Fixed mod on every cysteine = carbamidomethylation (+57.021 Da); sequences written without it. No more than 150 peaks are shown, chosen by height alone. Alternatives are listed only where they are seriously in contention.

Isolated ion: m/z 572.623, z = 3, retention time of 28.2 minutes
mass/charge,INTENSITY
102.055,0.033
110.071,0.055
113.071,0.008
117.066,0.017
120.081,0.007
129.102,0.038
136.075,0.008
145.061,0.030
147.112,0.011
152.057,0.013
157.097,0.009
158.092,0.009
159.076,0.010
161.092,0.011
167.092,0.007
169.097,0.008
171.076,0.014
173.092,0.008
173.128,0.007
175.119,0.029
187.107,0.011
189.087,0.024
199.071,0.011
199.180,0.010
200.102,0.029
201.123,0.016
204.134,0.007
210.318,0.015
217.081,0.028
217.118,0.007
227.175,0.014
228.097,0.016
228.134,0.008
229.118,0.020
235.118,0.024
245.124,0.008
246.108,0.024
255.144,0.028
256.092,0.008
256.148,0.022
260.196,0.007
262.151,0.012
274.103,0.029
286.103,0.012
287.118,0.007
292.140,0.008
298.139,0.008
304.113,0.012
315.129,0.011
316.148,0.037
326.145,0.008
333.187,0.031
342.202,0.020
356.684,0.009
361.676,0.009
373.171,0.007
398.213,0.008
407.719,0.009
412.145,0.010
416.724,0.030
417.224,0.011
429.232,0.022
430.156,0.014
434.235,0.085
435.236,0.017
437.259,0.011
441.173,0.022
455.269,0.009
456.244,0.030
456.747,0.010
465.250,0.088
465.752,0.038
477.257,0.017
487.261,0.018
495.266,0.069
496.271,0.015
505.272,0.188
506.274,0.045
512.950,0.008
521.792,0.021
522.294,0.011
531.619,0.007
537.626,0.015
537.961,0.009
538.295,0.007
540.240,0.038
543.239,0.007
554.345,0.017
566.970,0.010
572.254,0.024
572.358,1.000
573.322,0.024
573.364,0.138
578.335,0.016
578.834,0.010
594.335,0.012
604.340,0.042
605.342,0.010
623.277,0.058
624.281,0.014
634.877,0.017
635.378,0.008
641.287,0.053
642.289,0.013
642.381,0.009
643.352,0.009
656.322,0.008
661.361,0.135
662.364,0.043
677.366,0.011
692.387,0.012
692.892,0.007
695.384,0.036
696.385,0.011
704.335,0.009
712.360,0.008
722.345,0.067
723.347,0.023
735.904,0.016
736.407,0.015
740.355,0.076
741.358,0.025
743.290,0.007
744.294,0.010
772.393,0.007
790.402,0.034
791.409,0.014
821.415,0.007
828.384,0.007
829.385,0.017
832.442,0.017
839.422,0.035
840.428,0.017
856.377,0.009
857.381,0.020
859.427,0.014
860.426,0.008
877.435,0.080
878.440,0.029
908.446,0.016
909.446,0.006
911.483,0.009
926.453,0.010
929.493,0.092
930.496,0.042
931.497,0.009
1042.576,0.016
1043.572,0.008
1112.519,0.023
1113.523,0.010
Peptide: no confident match
Observed mass: 1714.847 Da

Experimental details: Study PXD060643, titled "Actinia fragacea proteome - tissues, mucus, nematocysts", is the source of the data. Sample species: Actinia fragacea. Conditions of this sample: extract: SDT buffer protein extract, trypsin digest. Digestion was done with trypsin. Spectra were acquired on Q Exactive HF.